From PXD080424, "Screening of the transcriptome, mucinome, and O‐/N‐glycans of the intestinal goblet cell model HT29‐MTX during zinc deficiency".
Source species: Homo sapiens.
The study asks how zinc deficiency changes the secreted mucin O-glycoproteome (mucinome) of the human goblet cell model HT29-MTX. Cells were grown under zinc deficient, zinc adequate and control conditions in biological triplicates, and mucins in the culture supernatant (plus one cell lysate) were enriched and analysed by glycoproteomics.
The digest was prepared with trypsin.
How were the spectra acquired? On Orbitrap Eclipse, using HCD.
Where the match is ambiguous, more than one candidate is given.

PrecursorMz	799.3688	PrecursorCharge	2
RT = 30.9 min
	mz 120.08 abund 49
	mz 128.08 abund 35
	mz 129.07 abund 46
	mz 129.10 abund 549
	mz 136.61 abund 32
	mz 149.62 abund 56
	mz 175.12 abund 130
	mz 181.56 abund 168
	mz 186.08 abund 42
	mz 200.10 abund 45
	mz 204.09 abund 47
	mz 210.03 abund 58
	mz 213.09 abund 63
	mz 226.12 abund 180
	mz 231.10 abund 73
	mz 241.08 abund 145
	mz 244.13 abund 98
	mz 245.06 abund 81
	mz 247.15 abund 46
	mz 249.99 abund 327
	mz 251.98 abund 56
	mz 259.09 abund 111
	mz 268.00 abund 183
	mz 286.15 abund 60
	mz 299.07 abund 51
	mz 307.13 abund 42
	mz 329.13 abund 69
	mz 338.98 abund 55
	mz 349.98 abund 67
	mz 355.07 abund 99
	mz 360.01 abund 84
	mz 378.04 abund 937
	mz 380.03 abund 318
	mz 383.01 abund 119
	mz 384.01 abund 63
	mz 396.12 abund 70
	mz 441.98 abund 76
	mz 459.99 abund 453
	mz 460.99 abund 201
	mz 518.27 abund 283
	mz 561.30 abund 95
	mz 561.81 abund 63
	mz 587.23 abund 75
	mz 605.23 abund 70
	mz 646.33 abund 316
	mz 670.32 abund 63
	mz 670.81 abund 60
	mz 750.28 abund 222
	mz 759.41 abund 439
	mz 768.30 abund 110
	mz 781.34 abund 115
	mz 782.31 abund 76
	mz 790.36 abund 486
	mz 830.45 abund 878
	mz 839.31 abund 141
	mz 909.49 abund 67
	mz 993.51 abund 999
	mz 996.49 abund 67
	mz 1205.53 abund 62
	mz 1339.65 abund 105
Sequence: EECDKYALQSQQR
Chance of being right: 99%
Alternative assignments: none
Modified residues: none | Molecular formula: C65H104N20O25S | Explained intensity: 47% | Bond coverage: 8 of 12 | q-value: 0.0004 | Protein match: 3-ketoacyl-CoA thiolase, mitochondrial (ACAA2, P42765) | Protein positions: 177-189 | Organism: Homo sapiens
Marked peaks: 175.12 = y1 | 231.10 = a2 | 241.08 = b2-18 | 244.13 = internal DK | 259.09 = b2 | 286.15 = y2-17 | 518.27 = y4 | 561.30 = y9(2+) | 605.23 = b5 | 646.33 = y5 | 670.32 = y11(2+) | 750.28 = b6-18 | 759.41 = y6 | 768.30 = b6 | 790.36 = p-18(2+) | 830.45 = y7 | 839.31 = b7 | 993.51 = y8 | 1339.65 = y11